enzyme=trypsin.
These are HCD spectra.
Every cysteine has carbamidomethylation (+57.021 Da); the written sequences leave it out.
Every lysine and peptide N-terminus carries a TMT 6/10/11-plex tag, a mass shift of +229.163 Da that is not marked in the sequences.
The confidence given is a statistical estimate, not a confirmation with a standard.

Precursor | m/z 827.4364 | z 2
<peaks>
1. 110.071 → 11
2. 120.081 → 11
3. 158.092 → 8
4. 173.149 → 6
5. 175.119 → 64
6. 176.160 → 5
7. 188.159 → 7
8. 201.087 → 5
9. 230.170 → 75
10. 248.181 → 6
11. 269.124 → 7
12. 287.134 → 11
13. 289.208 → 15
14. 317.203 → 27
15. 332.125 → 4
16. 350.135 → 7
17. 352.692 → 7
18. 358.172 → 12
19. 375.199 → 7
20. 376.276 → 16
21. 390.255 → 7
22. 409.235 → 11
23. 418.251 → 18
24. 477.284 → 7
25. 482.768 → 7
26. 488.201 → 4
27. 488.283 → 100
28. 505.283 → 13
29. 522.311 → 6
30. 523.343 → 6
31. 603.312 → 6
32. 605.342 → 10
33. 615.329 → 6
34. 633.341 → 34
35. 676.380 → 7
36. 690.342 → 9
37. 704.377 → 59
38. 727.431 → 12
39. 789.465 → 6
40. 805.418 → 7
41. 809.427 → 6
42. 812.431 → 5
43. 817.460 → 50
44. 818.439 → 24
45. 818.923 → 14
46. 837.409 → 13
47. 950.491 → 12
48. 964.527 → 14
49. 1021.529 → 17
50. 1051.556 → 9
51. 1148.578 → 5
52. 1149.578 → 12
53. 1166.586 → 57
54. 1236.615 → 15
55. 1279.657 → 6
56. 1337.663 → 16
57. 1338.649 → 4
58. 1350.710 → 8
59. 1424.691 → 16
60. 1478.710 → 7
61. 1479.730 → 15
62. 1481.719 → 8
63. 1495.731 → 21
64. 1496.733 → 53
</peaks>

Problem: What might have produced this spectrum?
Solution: STSQALFSDLAER 0.99

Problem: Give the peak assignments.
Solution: 120.081 imm. F | 158.092 y1-NH3 | 175.119 y1 | 201.087 int. AE | 230.170 tag ion | 287.134 y2-NH3 | 289.208 a1 | 317.203 b1 | 332.125 int. FSD-H2O | 350.135 int. FSD | 358.172 y3-NH3 | 375.199 y3 | 390.255 a2 | 418.251 b2 | 477.284 a3 | 488.283 y4 | 505.283 b3 | 603.312 y5 | 605.342 a4 | 615.329 b4-H2O | 633.341 b4 | 676.380 a5 | 690.342 y6 | 704.377 b5 | 789.465 a6 | 817.460 b6 | 818.439 precursor-H2O(2+) | 818.923 precursor-NH3(2+) | 837.409 y7 | 950.491 y8 | 964.527 b7 | 1021.529 y9 | 1051.556 b8 | 1148.578 b9-H2O | 1149.578 y10 | 1166.586 b9 | 1236.615 y11 | 1279.657 b10 | 1337.663 y12 | 1350.710 b11

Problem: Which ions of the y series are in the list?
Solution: y1, y3, y4, y5, y6, y7, y8, y9, y10, y11 and y12.

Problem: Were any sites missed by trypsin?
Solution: None.

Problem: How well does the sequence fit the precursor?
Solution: Referenced to the computed m/z of 827.4359, the error is +0.6 ppm.

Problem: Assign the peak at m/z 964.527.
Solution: The peak at m/z 964.527 is b7: the first 7 residues (STSQALF), charge 1+.